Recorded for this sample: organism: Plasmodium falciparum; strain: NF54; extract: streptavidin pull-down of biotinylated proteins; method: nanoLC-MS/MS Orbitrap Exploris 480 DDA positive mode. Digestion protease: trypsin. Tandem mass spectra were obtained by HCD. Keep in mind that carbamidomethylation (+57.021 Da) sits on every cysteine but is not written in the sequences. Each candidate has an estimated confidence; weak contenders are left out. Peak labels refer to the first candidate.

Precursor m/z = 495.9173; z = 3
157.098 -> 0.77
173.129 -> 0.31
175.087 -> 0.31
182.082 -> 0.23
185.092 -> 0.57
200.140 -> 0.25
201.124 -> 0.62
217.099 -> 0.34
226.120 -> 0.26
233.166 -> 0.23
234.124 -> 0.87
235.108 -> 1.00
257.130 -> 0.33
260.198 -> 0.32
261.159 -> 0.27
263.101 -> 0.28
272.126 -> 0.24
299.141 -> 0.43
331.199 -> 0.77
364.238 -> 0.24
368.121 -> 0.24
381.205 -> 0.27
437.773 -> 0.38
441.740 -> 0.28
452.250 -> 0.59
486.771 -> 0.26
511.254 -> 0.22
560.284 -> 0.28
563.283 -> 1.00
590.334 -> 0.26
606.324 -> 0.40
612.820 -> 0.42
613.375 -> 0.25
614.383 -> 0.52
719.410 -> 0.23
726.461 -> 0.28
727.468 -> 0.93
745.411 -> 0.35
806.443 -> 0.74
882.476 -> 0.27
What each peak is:
m/z 260.198: y2 +IK
m/z 745.411: y6
m/z 882.476: y7 +H
m/z 441.740: y7++
m/z 563.283: y9++ +NE
m/z 612.820: y10++ +V
m/z 234.124: a2
Possible identities:
1) NFVNEHDEQLIK (fairly confident)
PTMs: none; Monoisotopic mass: 1484.7260 Da; Matched intensity: 21%; Bond coverage: 5 of 11; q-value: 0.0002; Order not fixed by the main ion series: N1-F2, N4-E5, D7-L10, I11-K12